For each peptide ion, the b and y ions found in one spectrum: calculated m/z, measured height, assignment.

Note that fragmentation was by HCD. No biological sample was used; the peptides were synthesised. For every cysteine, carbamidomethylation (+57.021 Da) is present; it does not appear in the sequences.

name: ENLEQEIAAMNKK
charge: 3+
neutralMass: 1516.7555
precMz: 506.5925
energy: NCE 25
147.113 = 4 = y1;
244.093 = 9 = b2;
296.168 = 6 = y5++;
331.686 = 13 = y6++;
357.177 = 3 = b3;
388.228 = 11 = y7++;
389.251 = 3 = y3;
452.750 = 25 = y8++;
516.779 = 73 = y9++;
520.291 = 8 = y4;
581.300 = 100 = y10++;
591.328 = 17 = y5;
614.278 = 2 = b5;
637.842 = 69 = y11++;
662.365 = 36 = y6;
686.332 = 4 = b12++;
694.864 = 9 = y12++;
743.321 = 8 = b6;
775.449 = 10 = y7;
904.492 = 5 = y8;
1032.551 = 2 = y9
$$$$

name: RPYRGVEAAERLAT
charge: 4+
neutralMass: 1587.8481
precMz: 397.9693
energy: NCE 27
120.066 = 44 = y1;
191.103 = 3 = y2;
287.166 = 4 = b4++;
315.677 = 5 = b5++;
365.211 = 20 = b6++;
429.230 = 91 = b11+++;
429.733 = 95 = b7++;
460.288 = 17 = y4;
465.251 = 79 = b8++;
466.925 = 42 = b12+++;
490.604 = 100 = b13+++;
500.770 = 19 = b9++;
565.291 = 5 = b10++;
589.330 = 38 = y5;
660.367 = 11 = y6
$$$$

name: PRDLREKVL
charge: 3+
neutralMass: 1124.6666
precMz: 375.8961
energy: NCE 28
132.102 = 32 = y1;
231.170 = 4 = y2;
254.161 = 8 = b2;
319.690 = 4 = b5++;
322.708 = 4 = y5++;
369.188 = 83 = b3;
379.250 = 54 = y6++;
384.212 = 8 = b6++;
448.259 = 100 = b7++;
497.793 = 24 = b8++;
644.409 = 6 = y5
$$$$

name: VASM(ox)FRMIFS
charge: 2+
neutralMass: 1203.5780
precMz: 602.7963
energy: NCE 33
106.050 = 29 = y1;
171.113 = 75 = b2;
253.118 = 100 = y2;
258.145 = 12 = b3;
354.679 = 12 = b6++;
420.199 = 19 = b7++;
653.344 = 16 = y5;
708.350 = 18 = b6;
800.412 = 45 = y6;
839.390 = 53 = b7;
947.448 = 16 = y7;
952.474 = 76 = b8;
1034.480 = 73 = y8;
1105.517 = 29 = y9
$$$$